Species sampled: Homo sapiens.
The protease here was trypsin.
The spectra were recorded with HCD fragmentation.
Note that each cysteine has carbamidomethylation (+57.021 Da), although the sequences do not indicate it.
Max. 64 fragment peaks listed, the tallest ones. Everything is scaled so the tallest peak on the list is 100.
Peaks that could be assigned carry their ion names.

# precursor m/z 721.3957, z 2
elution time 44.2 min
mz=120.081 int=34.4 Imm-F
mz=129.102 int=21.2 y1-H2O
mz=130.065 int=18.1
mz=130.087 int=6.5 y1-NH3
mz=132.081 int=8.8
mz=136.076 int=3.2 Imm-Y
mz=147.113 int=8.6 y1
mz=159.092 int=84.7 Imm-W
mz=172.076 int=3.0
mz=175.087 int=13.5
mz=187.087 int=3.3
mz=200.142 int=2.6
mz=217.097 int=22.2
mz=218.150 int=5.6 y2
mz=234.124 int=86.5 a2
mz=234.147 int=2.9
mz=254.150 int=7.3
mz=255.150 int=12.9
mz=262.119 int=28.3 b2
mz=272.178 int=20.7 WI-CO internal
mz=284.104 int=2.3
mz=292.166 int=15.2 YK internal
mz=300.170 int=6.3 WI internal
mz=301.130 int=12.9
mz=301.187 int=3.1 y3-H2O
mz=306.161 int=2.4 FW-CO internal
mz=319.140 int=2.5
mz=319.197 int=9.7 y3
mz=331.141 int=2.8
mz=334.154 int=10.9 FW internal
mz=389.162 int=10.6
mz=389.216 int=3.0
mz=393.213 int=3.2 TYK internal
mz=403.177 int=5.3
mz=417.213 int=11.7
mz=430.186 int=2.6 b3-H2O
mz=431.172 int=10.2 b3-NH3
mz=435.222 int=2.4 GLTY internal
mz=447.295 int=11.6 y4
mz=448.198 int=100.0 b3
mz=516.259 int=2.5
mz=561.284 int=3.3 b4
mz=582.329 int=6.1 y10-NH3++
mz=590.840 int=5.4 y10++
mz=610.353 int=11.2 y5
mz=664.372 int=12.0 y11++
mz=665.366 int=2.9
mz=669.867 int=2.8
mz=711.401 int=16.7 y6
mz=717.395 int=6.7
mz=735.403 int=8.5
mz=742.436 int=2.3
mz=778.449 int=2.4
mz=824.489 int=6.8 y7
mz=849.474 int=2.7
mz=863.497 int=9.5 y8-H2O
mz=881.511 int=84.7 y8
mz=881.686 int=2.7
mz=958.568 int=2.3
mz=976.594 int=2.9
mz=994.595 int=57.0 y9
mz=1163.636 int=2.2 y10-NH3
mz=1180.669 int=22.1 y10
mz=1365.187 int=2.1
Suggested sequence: NFWIGLTYKTAK
How sure: almost certain
Modifications: none
Formula: C70H104N16O17
Explained intensity: 79%
Order not shown by the fragments: none